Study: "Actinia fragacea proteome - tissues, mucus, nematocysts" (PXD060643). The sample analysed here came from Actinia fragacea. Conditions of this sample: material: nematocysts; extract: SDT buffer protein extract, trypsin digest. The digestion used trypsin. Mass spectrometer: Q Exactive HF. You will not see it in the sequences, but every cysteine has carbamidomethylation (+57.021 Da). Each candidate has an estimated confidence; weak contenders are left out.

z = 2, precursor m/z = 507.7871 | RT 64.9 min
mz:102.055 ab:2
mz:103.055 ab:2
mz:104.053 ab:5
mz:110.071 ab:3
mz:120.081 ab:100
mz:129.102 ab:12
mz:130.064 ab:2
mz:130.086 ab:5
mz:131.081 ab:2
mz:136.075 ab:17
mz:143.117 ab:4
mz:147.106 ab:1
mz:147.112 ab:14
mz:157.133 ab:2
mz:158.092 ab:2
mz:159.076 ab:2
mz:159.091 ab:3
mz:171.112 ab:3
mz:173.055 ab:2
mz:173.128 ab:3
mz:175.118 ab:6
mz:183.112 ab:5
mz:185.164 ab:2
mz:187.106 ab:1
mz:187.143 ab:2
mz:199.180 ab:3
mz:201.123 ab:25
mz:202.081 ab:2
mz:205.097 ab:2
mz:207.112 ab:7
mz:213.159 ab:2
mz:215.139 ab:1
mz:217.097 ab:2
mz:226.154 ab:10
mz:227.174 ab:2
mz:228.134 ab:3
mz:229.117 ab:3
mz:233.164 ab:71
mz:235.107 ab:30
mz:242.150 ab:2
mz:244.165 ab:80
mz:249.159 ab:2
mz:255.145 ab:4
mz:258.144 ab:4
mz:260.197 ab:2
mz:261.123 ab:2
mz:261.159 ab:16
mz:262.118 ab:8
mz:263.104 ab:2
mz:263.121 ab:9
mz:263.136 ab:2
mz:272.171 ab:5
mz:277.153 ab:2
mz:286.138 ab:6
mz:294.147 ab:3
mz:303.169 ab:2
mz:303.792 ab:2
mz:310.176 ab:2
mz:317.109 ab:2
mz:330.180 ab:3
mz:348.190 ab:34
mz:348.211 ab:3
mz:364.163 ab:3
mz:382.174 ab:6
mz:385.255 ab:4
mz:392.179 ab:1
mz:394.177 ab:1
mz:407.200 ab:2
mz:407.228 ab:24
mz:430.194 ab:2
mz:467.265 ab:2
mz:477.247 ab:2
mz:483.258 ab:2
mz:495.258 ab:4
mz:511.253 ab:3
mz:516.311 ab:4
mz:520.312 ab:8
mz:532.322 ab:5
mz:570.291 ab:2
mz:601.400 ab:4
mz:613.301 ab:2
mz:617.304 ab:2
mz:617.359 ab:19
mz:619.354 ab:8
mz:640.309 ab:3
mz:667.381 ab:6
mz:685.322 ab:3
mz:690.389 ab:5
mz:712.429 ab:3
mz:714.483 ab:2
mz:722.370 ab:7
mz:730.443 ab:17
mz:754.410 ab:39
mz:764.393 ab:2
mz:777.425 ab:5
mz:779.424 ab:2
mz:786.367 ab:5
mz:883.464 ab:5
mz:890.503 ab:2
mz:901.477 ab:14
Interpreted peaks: y1 at 147.11, y2 at 244.17, y3 at 407.23, y4 at 520.31, y5 at 667.38, y6 at 754.41, y7 at 901.48, b2 at 261.16, b3 at 348.19, b4 at 495.26, y1-18 at 129.10, y1-17 at 130.09, y2-18 at 226.15, y7-18 at 883.46, b3-18 at 330.18, b4-18 at 477.25, a2 at 233.16, a4 at 467.27, int(FS-28) at 207.11, int(FS-18) at 217.10, int(FS) at 235.11, int(LY-28) at 249.16, int(YP) at 261.12, int(LY) at 277.15, int(FSF-18) at 364.16, int(FSF) at 382.17, int(SFLY) at 511.25, Imm-F at 120.08, Imm-Y at 136.08
Peptide candidates:
1) LFSFLYPK (99%)
PTMs: none | Theoretical neutral mass: 1013.5586 Da | Explained intensity: 66% | Bond coverage: 7 of 7 | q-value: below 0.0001